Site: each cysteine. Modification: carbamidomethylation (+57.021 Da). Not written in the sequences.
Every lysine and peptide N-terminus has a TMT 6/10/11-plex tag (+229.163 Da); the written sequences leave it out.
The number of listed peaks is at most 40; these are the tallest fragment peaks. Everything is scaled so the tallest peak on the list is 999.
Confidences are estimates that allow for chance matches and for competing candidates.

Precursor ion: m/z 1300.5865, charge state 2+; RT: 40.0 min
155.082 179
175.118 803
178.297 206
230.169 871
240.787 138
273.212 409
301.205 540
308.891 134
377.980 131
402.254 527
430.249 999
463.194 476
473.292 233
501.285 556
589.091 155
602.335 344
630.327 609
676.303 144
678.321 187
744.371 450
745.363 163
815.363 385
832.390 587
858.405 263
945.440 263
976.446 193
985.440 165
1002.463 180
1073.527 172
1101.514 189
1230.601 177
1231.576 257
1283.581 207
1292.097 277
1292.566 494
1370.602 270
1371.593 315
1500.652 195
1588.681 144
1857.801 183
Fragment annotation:
y1	175.118
y5	678.321
y7	832.390
y9	976.446
y12	1283.581
y13	1370.602
b1	301.205
b2	430.249
b3	501.285
b4	630.327
b5	744.371
b6	858.405
b7	945.440
b8	1002.463
y3-17	463.194
y7-17	815.363
b8-17	985.440
a1	273.212
a2	402.254
a3	473.292
a4	602.335
int. PG	155.082
cleaved tag	230.169
Hits: {"AEAENNSGVESSGYGSPGPTW[Trp->Kynurenin]DR": "85%"}
PTMs: oxidation to kynurenine on W21
Precursor error: -1.6 ppm
Explained intensity: 74%
Bond coverage: 14 of 22

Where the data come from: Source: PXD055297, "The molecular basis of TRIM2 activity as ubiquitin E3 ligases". Organisms in this study: Homo sapiens and Mus musculus. The study identifies ubiquitination substrates of the E3 ligase TRIM2 with ubiquitin-specific proximity labelling and TMT proteomics in transfected HEK293-T cells, maps TMEM106B ubiquitination sites and interactors, and profiles the full proteome of wild type versus TRIM2/TRIM3 double knockout mouse stem cell-derived neurons. Sample details: method: TMT isobaric labelling, high pH reversed-phase fractionation, nanoLC-MS/MS DDA; fraction: fraction 3. Proteins were digested with trypsin. The data were collected using HCD fragmentation.